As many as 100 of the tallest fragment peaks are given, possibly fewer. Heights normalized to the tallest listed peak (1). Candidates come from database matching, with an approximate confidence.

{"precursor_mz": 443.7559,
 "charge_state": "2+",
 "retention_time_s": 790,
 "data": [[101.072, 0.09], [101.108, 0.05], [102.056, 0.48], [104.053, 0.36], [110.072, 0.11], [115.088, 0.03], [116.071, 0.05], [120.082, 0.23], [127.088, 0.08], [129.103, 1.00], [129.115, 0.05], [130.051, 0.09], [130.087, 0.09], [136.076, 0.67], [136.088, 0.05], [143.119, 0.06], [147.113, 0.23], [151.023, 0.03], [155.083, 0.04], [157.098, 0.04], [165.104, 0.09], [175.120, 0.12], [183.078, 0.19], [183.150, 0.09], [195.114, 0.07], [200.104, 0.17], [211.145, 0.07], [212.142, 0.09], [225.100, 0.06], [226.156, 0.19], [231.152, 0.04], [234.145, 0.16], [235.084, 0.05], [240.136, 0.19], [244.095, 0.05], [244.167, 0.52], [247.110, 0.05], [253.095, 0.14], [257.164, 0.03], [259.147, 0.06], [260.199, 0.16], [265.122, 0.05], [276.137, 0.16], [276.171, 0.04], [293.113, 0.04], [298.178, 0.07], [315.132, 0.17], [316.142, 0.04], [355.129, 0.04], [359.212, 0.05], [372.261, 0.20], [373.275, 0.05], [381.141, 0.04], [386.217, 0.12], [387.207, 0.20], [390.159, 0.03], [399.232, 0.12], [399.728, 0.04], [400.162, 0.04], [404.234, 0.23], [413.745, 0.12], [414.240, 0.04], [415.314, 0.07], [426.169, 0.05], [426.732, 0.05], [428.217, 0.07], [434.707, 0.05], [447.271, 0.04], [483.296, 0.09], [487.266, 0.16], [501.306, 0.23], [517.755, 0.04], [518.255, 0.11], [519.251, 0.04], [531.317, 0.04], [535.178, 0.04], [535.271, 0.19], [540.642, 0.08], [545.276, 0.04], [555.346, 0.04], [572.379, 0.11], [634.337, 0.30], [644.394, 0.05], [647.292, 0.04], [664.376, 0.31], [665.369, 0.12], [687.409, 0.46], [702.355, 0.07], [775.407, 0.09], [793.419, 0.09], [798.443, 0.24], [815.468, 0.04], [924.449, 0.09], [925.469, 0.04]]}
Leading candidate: AQDQAILK 99%
Elemental formula: C38H67N11O13
Theoretical neutral mass: 885.4920 Da
Precursor error: +5.9 ppm
Bonds covered: 5 of 7
Source protein: ATP-binding protein (SAMN02745219_01082, A0A1M6E0A6)
Position in protein: 410-417
Measured neutral mass: 885.497 Da
Cleavage: one end was not made by the enzyme
Fragment annotation:
147.113 → y1
260.199 → y2
572.379 → y5
687.409 → y6
815.468 → y7
200.104 → b2
315.132 → b3
129.103 → y1-H2O
130.087 → y1-NH3
798.443 → y7-NH3
399.232 → y7-H2O++
399.728 → y7-NH3++
183.078 → b2-NH3
426.169 → b4-NH3
101.072 → imm. Q
101.108 → imm. K

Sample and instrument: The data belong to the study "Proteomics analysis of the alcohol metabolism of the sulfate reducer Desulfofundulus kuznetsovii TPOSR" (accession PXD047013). Material from Desulfofundulus sp. TPOSR was analysed. Recorded for this sample: strain: TPOSR (DSM 110707); genome: GCF_011393055.1; material: cells; treatment: methanol (20 mM) as electron donor; time: mid-exponential phase. Proteins were subjected to digestion with trypsin. Instrument used: Orbitrap Exploris 480. Fragmentation used: HCD.